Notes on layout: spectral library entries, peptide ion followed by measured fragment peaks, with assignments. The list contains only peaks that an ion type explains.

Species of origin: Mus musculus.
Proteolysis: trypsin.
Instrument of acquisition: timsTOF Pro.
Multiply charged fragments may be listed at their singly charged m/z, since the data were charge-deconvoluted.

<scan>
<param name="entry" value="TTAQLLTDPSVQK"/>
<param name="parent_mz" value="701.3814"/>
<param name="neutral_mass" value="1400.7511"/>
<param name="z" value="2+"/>
<productMz>256.127 275.169 301.148 313.186 374.238 384.185 385.166 402.196 412.216 461.273 497.272 498.260 515.282 540.309 541.299 558.322 610.353 628.366 673.350 774.398 869.468 887.482 1000.567 1110.615 1111.598 1128.623 1199.665</productMz>
<rel_int>0.04 0.03 0.04 0.03 0.06 0.03 0.03 0.15 0.07 0.04 0.03 0.05 0.12 0.03 0.08 1.00 0.05 0.03 0.22 0.56 0.08 0.68 0.36 0.07 0.07 0.10 0.08</rel_int>
<label>"b3-18" "y2" "internal-TAQ" "internal-AQL" "y3" "b4-18" "b4-17" "b4" "internal-PSVQ" "y4" "b5-18" "b5-17" "b5" "y5-18" "y5-17" "y5" "b6-18" "b6" "y6" "y7" "y8-18" "y8" "y9" "y10-18" "y10-17" "y10" "y11"</label>
</scan>
Chance of being right: 0.99

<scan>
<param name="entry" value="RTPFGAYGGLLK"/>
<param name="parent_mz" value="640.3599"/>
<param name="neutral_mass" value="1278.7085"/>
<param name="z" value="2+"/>
<productMz>243.164 260.192 430.300 562.313 602.340 630.330 765.400 778.437 793.398 850.421 890.424 907.436 1020.525 1022.561 1105.612 1116.599 1133.614 1279.714</productMz>
<rel_int>0.01 0.02 0.03 0.01 0.04 0.08 0.04 0.04 0.06 0.04 0.02 0.32 0.21 0.02 0.13 0.03 0.11 1.00</rel_int>
<label>"y2-17" "y2" "y4" "y11^2+" "a6" "b6" "a7" "y8" "b7" "b8" "b9-17" "b9" "b10" "y10" "y11-18" "b11-17" "b11" "prec"</label>
</scan>
Chance of being right: 0.99